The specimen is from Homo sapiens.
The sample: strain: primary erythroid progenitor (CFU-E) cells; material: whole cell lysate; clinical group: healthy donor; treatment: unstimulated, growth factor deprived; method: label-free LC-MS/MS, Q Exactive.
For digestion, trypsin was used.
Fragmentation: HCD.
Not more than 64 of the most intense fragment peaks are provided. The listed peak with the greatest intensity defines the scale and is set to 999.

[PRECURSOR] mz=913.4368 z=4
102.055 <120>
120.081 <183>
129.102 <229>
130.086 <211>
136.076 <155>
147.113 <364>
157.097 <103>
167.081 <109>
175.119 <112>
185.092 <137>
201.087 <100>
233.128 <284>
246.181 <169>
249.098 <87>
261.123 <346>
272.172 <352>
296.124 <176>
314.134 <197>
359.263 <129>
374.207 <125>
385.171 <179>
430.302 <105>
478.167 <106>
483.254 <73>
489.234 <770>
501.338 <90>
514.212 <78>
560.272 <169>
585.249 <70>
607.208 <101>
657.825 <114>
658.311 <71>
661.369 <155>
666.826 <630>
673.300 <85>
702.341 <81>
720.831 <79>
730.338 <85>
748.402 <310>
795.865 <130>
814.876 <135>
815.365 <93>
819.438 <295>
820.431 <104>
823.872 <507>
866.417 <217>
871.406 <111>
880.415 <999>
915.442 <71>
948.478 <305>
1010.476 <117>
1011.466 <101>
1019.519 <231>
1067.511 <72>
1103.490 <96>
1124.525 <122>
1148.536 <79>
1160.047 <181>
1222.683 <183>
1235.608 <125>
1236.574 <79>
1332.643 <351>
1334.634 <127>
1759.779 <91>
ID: (pyro)-QHNDEC(cam)KHLLSLMGIPYLDAPSEAEASC(cam)AALVK (99%)
Modified residues: cyclisation to pyroglutamate on the N-terminus, carbamidomethylation on C6 and carbamidomethylation on C28
Molecular formula: C157H248N42O52S3
Theoretical neutral mass: 3649.7215 Da
Precursor mass error: -0.9 ppm
Explained intensity: 80%
Bond coverage: 19 of 32
Protein: Flap endonuclease 1 (FEN1, P39748)
Residues: 136-168
Protein's organism: Homo sapiens
Neutral mass: 3649.718 Da
Fragment assignments: immonium E = 102.055 | y1-H2O = 129.102 | y1-NH3 = 130.086 | immonium Y = 136.076 | y1 = 147.113 | internal PS-CO = 157.097 | internal PS-H2O = 167.081 | internal PS = 185.092 | internal EA = 201.087 | internal PY-CO = 233.128 | y2 = 246.181 | b2 = 249.098 | internal PY = 261.123 | internal PSE-H2O = 296.124 | internal PSE = 314.134 | y3 = 359.263 | internal IPY = 374.207 | internal APSE = 385.171 | y4 = 430.302 | b4 = 478.167 | internal PYLD = 489.234 | y5 = 501.338 | internal PSEAE = 514.212 | internal PYLDA = 560.272 | internal PSEAEA = 585.249 | b5 = 607.208 | y13-H2O++ = 657.825 | y13-NH3++ = 658.311 | y6 = 661.369 | y13++ = 666.826 | b11++ = 673.300 | y14++ = 702.341 | b12-H2O++ = 720.831 | y7 = 748.402 | b14-NH3++ = 815.365 | y8 = 819.438 | b14++ = 823.872 | b15-H2O++ = 871.406 | b15++ = 880.415 | y9 = 948.478 | b17++ = 1010.476 | y10 = 1019.519 | b19++ = 1124.525 | b20++ = 1160.047 | y13 = 1332.643